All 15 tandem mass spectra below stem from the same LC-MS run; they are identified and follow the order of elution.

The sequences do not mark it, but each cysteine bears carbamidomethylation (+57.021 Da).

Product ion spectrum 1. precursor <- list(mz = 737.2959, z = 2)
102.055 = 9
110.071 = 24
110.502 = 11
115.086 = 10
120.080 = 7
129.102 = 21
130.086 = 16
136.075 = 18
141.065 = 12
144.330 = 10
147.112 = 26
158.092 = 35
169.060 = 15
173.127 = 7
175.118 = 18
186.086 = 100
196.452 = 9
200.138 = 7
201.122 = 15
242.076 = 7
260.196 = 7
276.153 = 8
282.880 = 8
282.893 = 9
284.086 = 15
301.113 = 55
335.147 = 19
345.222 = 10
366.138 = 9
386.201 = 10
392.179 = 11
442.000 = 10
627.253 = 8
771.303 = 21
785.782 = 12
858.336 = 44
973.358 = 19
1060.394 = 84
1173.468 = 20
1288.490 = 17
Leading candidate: NADISDSGSYECR
Match probability: 99%
Matched intensity: 65%; Taxon: Sparus aurata; Order not shown by the fragments: N1-A2, G8-S9, Y10-E11
Identified fragments:
102.055 → Imm-E
136.075 → Imm-Y
158.092 → a2
169.060 → b2-NH3
173.127 → int. IS-CO
175.118 → y1
186.086 → b2
201.122 → int. IS
284.086 → b3-NH3
301.113 → b3
335.147 → y2
627.253 → y4
771.303 → y6
858.336 → y7
973.358 → y8
1060.394 → y9
1173.468 → y10

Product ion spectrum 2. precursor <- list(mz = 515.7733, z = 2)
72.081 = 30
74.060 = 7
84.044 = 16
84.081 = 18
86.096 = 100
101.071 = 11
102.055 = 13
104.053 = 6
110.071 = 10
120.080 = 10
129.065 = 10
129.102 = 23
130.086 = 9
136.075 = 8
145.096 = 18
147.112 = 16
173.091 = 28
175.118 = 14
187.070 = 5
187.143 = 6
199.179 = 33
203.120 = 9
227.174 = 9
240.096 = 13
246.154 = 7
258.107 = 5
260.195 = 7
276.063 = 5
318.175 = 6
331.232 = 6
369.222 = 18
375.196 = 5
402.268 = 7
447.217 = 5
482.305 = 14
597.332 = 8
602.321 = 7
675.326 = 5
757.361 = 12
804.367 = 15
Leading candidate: LLEEVEGNK
Match probability: 99%
Matched intensity: 55%; Taxon: Sparus aurata; Order not shown by the fragments: E4-V5, G7-N8
Identified fragments:
72.081 → Imm-V
84.044 → Imm-E-H2O
84.081 → Imm-K-NH3
86.096 → Imm-L/I
102.055 → Imm-E
129.102 → y1-H2O
130.086 → y1-NH3
147.112 → y1
187.070 → int. EG
199.179 → a2
227.174 → b2
318.175 → y3
447.217 → y4
675.326 → y6
804.367 → y7

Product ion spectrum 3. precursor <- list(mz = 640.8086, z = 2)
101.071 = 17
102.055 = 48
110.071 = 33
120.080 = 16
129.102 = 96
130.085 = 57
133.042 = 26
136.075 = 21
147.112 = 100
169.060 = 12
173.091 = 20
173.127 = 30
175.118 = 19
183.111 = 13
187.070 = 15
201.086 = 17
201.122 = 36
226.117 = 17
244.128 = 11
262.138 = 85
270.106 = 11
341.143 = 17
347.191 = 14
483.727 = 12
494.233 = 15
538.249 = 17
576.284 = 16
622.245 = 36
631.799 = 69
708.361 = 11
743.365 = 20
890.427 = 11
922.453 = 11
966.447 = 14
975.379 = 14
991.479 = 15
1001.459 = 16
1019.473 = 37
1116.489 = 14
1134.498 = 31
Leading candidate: EGTALRDFEDK
Match probability: 99%
Matched intensity: 68%; Taxon: Sparus aurata; Order not shown by the fragments: T3-A4, L5-D7
Identified fragments:
102.055 → a1
120.080 → Imm-F
129.102 → y1-H2O
130.085 → y1-NH3
147.112 → y1
169.060 → b2-H2O
173.091 → int. TA
187.070 → b2
244.128 → y2-H2O
262.138 → y2
270.106 → b3-H2O
341.143 → b4-H2O
538.249 → y4
576.284 → y10++
631.799 → prec-H2O++
743.365 → b7
890.427 → b8
922.453 → y7
991.479 → a9
1001.459 → b9-H2O
1019.473 → b9
1116.489 → b10-H2O
1134.498 → b10

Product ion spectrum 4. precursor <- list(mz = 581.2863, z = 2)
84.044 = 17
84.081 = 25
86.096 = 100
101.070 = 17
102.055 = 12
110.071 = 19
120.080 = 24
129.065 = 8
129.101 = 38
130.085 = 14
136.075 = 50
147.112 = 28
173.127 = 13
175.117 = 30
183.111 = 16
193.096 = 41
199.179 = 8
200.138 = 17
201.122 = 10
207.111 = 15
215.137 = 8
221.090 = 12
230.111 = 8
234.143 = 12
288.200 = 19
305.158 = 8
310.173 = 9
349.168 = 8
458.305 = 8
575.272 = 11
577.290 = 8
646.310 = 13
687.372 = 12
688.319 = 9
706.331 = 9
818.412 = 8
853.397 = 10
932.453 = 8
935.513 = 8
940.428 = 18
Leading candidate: GATNMNDGLLR
Match probability: 99%
Matched intensity: 31%; Taxon: Sparus aurata; Order not shown by the fragments: G1-A2, N6-D7, G8-L9
Identified fragments:
86.096 → Imm-L/I
101.070 → a2
129.065 → b2
175.117 → y1
230.111 → b3
288.200 → y2
458.305 → y4
687.372 → y6
818.412 → y7
932.453 → y8

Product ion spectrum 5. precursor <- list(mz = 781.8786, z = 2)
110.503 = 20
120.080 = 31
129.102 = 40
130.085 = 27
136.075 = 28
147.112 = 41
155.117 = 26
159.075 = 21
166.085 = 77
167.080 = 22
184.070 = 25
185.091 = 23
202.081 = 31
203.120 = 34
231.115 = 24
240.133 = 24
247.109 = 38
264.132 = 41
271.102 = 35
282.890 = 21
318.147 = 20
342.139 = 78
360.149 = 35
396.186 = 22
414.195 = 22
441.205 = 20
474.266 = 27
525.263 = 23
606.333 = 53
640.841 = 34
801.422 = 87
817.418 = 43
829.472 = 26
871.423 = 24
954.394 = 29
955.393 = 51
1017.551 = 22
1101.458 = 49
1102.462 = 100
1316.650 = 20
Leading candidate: VM(ox)ATDEVPMVQAQK
Match probability: 90%
Matched intensity: 21%; Taxon: Sparus aurata; Order not shown by the fragments: V1-M2, T4-V7, P8-V10, Q11-Q13
Identified fragments:
129.102 → y1-H2O
130.085 → y1-NH3
147.112 → y1
247.109 → b2
318.147 → b3
474.266 → y4
801.422 → y7
1316.650 → y12
Probably mixed in: ASNSVFGDPCGGTYK (2+), giving b2 159.075, b4 360.149, y5 525.263, y9 954.394, y10 1101.458

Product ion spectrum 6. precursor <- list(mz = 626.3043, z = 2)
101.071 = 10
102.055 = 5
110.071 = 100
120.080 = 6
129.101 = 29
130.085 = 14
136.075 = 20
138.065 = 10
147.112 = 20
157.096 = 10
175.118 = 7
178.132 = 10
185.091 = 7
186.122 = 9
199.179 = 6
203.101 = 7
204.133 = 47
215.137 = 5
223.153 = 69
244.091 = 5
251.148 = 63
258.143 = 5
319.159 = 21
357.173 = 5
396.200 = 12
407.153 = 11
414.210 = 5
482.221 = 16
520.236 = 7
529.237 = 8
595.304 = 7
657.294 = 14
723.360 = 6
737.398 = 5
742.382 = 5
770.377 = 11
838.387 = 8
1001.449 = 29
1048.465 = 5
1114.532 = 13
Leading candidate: HLYDQLYDGK
Match probability: 99%
Matched intensity: 87%; Taxon: Sparus aurata; Order not shown by the fragments: none
Identified fragments:
101.071 → Imm-Q
110.071 → Imm-H
129.101 → y1-H2O
130.085 → y1-NH3
136.075 → Imm-Y
147.112 → y1
186.122 → y2-H2O
204.133 → y2
223.153 → a2
244.091 → int. DQ
251.148 → b2
319.159 → y3
357.173 → int. DQL
396.200 → b3-H2O
407.153 → int. YDQ
414.210 → b3
482.221 → y4
520.236 → int. LYDQ
529.237 → b4
595.304 → y5
657.294 → b5
723.360 → y6
742.382 → a6
770.377 → b6
838.387 → y7
1001.449 → y8
1048.465 → b8
1114.532 → y9

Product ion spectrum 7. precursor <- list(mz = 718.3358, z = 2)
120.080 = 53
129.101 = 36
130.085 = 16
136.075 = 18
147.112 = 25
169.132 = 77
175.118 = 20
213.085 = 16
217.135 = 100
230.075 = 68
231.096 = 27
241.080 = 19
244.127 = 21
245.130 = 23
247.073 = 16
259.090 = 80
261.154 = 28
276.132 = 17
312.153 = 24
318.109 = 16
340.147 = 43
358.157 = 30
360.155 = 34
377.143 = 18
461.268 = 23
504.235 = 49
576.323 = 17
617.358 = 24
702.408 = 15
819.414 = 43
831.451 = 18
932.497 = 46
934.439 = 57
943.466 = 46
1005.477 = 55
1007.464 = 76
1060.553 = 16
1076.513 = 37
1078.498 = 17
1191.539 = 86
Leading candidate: EEVAPADM(ox)TSLEK
Match probability: 90%
Matched intensity: 32%; Taxon: Sparus aurata; Order not shown by the fragments: P5-E12
Identified fragments:
129.101 → y1-H2O
130.085 → y1-NH3
147.112 → y1
231.096 → a2
241.080 → b2-H2O
259.090 → b2
340.147 → b3-H2O
358.157 → b3
504.235 → y9++
943.466 → y9-CH4SO
1007.464 → y9
1078.498 → y10
Probably mixed in: DNFQTEIQTVNK (2+), giving b2 230.075, y2 261.154, b3 377.143, y4 461.268, y6 702.408, y7 831.451, y8 932.497, y9 1060.553

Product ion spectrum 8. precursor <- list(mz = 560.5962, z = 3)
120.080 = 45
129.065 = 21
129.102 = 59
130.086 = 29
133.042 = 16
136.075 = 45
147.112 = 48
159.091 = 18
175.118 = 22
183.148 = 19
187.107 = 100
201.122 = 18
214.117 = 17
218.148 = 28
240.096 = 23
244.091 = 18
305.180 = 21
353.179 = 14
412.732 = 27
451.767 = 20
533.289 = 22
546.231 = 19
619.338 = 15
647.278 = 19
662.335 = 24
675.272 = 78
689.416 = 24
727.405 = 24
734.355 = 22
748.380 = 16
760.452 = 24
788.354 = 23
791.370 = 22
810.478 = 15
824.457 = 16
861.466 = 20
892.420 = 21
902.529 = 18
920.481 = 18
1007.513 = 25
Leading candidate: RMEEELTEEVESAK
Match probability: 99%
Matched intensity: 40%; Taxon: Sparus aurata; Order not shown by the fragments: R1-E4, V10-E11
Identified fragments:
129.102 → y1-H2O
130.086 → y1-NH3
147.112 → y1
201.122 → y2-NH3
218.148 → y2
305.180 → y3
533.289 → y5
546.231 → b4
647.278 → a5
662.335 → y6
675.272 → b5
788.354 → b6
791.370 → y7
892.420 → y8

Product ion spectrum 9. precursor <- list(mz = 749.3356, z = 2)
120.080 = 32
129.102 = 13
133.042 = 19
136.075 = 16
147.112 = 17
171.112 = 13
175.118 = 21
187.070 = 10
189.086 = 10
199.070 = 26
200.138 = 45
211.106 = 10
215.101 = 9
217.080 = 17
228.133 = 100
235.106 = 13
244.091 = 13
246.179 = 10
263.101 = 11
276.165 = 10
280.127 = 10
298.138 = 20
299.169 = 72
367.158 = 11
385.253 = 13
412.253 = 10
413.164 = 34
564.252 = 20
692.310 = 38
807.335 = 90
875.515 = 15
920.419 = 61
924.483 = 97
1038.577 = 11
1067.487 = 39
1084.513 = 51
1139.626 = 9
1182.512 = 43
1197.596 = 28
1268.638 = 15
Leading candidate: ESVDFLDQCQTR
Match probability: 99%
Matched intensity: 48%; Taxon: Sparus aurata; Order not shown by the fragments: E1-S2, C9-Q10
Identified fragments:
120.080 → Imm-F
133.042 → Imm-C(cam)
175.118 → y1
189.086 → a2
199.070 → b2-H2O
215.101 → int. VD
217.080 → b2
235.106 → int. DF-CO
244.091 → int. DQ
263.101 → int. DF
276.165 → y2
298.138 → b3-H2O
413.164 → b4-H2O
564.252 → y4
692.310 → y5
807.335 → y6
920.419 → y7
1067.487 → y8
1182.512 → y9
Probably mixed in: NLALCPENQAPLR (2+), giving b2 228.133, b3 299.169, y3 385.253, b4 412.253, y8 924.483, y9 1084.513, y10 1197.596, y11 1268.638

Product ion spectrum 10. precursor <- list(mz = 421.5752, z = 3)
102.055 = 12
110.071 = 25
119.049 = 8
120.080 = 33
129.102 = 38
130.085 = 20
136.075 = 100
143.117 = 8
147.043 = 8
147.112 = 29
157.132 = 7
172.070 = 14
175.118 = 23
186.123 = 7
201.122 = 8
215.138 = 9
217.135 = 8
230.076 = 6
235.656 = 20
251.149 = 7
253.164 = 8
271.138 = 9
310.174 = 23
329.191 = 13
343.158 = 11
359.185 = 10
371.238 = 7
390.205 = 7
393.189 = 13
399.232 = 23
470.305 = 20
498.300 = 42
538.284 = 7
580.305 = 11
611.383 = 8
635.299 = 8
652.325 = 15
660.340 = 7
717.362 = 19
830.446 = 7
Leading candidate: LREVLNDLYK
Match probability: 99%
Matched intensity: 57%; Taxon: Sparus aurata; Order not shown by the fragments: L1-E3, D7-L8
Identified fragments:
102.055 → Imm-E
129.102 → y1-H2O
130.085 → y1-NH3
136.075 → Imm-Y
147.112 → y1
230.076 → int. ND
253.164 → b2-NH3
310.174 → y2
343.158 → int. LND
371.238 → a3
399.232 → b3
470.305 → a4
498.300 → b4
538.284 → y4
611.383 → b5
635.299 → y5-NH3
652.325 → y5

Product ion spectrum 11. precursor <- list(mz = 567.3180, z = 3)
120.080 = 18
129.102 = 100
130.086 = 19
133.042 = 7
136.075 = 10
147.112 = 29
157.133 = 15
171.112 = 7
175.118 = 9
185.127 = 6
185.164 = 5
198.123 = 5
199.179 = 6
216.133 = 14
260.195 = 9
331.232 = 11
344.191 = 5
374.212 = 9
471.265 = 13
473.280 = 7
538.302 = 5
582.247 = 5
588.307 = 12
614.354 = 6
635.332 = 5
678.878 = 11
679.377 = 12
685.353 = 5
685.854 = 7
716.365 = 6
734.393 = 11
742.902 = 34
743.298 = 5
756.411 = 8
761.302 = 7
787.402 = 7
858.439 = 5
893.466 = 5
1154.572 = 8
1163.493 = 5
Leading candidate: SKQEALRNDLVDALK
Match probability: 90%
Matched intensity: 62%; Taxon: Sparus aurata; Order not shown by the fragments: A5-D12
Identified fragments:
129.102 → y1-H2O
130.086 → y1-NH3
147.112 → y1
198.123 → b2-H2O
216.133 → b2
260.195 → y2
331.232 → y3
344.191 → b3
538.302 → y14+++
614.354 → y11++
678.878 → y12++
679.377 → y12++ iso1
685.353 → b12++
685.854 → b12++ iso1
734.393 → y13-NH3++
742.902 → y13++
756.411 → y7-NH3

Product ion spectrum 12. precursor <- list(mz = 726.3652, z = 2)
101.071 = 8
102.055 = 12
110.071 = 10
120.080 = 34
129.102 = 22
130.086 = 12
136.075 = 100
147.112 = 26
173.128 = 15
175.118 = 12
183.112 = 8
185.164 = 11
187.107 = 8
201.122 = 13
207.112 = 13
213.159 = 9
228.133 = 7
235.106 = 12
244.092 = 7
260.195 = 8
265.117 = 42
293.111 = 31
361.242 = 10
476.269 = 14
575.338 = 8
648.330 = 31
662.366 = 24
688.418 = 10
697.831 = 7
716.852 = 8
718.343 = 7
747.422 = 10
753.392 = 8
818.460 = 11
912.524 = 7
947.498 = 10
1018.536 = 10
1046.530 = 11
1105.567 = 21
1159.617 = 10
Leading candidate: YELDNELVDLTK
Match probability: 98%
Matched intensity: 53%; Order not shown by the fragments: Y1-E2, D4-E6, L10-T11
Identified fragments:
102.055 → Imm-E
129.102 → y1-H2O
130.086 → y1-NH3
136.075 → Imm-Y
147.112 → y1
185.164 → int. LV-CO
213.159 → int. LV
244.092 → int. NE
265.117 → a2
293.111 → b2
361.242 → y3
476.269 → y4
575.338 → y5
688.418 → y6
1046.530 → y9
1159.617 → y10

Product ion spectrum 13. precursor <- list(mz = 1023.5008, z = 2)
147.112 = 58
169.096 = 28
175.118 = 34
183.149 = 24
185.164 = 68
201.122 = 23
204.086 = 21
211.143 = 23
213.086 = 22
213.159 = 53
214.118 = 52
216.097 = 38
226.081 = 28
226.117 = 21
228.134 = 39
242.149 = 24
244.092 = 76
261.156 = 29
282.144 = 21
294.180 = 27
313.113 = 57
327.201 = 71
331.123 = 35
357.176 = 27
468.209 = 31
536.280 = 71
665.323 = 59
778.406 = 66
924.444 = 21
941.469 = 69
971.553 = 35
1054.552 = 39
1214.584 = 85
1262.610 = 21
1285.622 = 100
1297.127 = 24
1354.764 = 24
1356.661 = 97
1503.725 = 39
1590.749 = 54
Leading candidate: VLNESFAACLYLENQFK
Match probability: 99%
Matched intensity: 74%; Taxon: Sparus aurata; Order not shown by the fragments: V1-L2, N14-Q15
Identified fragments:
147.112 → y1
185.164 → a2
213.159 → b2
216.097 → int. NE-CO
226.081 → int. NE-H2O
228.134 → int. LN
244.092 → int. NE
294.180 → y2
313.113 → int. NES-H2O
327.201 → b3
331.123 → int. NES
357.176 → int. LNE
536.280 → y4
665.323 → y5
778.406 → y6
924.444 → y7-NH3
941.469 → y7
1054.552 → y8
1214.584 → y9
1285.622 → y10
1356.661 → y11
1503.725 → y12
1590.749 → y13

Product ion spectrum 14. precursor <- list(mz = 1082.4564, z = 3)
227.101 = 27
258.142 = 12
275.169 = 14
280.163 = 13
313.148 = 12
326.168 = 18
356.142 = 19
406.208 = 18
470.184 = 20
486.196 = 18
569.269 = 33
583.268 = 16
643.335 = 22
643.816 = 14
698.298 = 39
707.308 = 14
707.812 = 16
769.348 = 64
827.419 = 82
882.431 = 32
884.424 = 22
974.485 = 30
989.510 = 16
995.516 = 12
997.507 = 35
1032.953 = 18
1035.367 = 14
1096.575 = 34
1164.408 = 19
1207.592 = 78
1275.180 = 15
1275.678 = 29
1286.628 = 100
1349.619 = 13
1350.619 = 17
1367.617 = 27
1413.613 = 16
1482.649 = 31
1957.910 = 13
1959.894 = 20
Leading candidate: GFSDEDNTWEPEENLDCPDLIAEYMQK
Match probability: 90%
Matched intensity: 46%; Taxon: Sparus aurata; Order not shown by the fragments: G1-E10, P11-L15, P18-D19, A22-E23, Q26-K27
Identified fragments:
258.142 → y2-NH3
275.169 → y2
326.168 → int. PDL
356.142 → int. EPE
406.208 → y3
470.184 → int. PEEN
486.196 → int. LDCP
569.269 → y4
583.268 → int. PEENL
769.348 → y6
882.431 → y7
995.516 → y8
1032.953 → y17++
1035.367 → b9-NH3
1164.408 → b10-NH3
1207.592 → y10
1349.619 → y11-H2O
1350.619 → y11-H2O iso1
1367.617 → y11
1482.649 → y12
Probably mixed in: HMSSILGSALVTSPLCDGMPTNFPSPEELR (3+), giving y5 643.335, y7 827.419, b9 884.424, y8 974.485, b10 997.507, b11 1096.575, y11 1286.628, b19 1957.910

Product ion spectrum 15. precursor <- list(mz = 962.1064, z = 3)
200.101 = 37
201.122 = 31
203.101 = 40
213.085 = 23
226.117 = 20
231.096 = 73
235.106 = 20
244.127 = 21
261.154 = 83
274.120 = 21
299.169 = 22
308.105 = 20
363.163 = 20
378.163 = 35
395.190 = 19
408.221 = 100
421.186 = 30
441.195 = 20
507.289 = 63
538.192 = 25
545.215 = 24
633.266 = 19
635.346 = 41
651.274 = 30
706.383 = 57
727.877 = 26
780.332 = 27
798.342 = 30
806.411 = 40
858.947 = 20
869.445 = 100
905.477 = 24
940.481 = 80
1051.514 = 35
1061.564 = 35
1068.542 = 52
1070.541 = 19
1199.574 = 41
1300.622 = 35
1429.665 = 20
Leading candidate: TEFCLFTAQEDLETMQAYAQVFNK
Match probability: 99%
Matched intensity: 81%; Order not shown by the fragments: T1-E2, T7-L12, N23-K24
Identified fragments:
200.101 → int. AQ
203.101 → a2
213.085 → b2-H2O
231.096 → b2
235.106 → int. AY
244.127 → y2-NH3
261.154 → y2
274.120 → int. CL
299.169 → int. AQV
308.105 → int. FC
363.163 → int. QAY
378.163 → b3
408.221 → y3
421.186 → int. FCL
507.289 → y4
538.192 → b4
633.266 → b5-H2O
635.346 → y5
651.274 → b5
706.383 → y6
780.332 → b6-H2O
798.342 → b6
869.445 → y7
940.481 → y8
1051.514 → y9-NH3
1068.542 → y9
1199.574 → y10
1300.622 → y11
1429.665 → y12

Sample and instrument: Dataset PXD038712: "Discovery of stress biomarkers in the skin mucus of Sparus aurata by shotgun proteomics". The sample was obtained from Sparus aurata. The sample: material: skin mucus; treatment: repeated net-handling. The protease here was trypsin. Instrument for these spectra: Q Exactive.